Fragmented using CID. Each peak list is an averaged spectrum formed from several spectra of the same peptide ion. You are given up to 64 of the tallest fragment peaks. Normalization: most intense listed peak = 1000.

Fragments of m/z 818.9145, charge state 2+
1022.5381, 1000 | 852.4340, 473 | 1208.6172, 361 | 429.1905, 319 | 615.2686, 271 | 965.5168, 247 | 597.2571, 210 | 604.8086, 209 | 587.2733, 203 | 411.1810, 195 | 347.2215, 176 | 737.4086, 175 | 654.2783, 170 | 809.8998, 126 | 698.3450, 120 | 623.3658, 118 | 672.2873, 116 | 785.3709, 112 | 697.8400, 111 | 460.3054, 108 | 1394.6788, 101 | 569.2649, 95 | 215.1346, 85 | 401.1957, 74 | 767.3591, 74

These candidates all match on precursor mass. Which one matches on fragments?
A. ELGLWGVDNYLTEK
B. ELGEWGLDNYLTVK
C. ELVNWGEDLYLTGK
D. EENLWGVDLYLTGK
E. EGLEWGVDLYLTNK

ELGEWGLDNYLTVK, candidate B.

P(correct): 0.99
Fragment ions:
215.1346 a2
347.2215 y3
401.1957 a4
411.1810 b4-H2O
429.1905 b4
460.3054 y4
587.2733 a5
597.2571 b5-H2O
604.8086 y10++
615.2686 b5
623.3658 y5
654.2783 b6-H2O
672.2873 b6
697.8400 y12++
698.3450 y12++ M+1
737.4086 y6
767.3591 b7-H2O
785.3709 b7
809.8998 parent-H2O++
852.4340 y7
965.5168 y8
1022.5381 y9
1208.6172 y10
1394.6788 y12